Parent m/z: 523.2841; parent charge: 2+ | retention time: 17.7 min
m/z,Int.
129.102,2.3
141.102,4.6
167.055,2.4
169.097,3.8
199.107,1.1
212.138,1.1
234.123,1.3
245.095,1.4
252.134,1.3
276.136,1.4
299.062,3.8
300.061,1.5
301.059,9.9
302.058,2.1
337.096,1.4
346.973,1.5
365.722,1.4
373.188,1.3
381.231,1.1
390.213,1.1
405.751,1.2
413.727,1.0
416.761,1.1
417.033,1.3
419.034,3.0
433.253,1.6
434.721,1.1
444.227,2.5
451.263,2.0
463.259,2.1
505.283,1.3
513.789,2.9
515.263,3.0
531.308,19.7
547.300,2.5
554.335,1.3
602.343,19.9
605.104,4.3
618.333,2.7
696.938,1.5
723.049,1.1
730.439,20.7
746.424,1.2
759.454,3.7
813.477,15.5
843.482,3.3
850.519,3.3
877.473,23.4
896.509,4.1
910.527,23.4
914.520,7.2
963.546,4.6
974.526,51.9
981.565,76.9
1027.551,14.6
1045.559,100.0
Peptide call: APM[Oxidation]KAPKRM (99%)
PTMs: oxidation on M3 | Molecular formula: C44H80N14O11S2 | Monoisotopic mass: 1044.5572 Da | Precursor error: -3.4 ppm | Share of listed intensity explained: 63% | Cleavages seen: 6 of 8 | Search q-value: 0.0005 | Observed mass: 1044.554 Da | Stretches of unproven order: P6-R8
Peaks accounted for: [(531.308, "y4"), (602.343, "y5"), (730.439, "y6"), (365.722, "y6 2+"), (877.473, "y7"), (974.526, "y8"), (169.097, "b2"), (444.227, "b4"), (515.263, "b5"), (896.509, "b8"), (813.477, "y7-CH4SO"), (910.527, "y8-CH4SO"), (252.134, "b3-CH4SO"), (451.263, "b5-CH4SO"), (141.102, "a2"), (1045.559, "precursor"), (373.188, "int PM[Oxidation]K")]

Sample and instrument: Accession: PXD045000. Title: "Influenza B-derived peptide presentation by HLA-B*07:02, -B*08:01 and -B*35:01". The sample material stems from Homo sapiens. Was there a digestion step? No, the peptides were measured without protease treatment. The measurements were made on Q Exactive.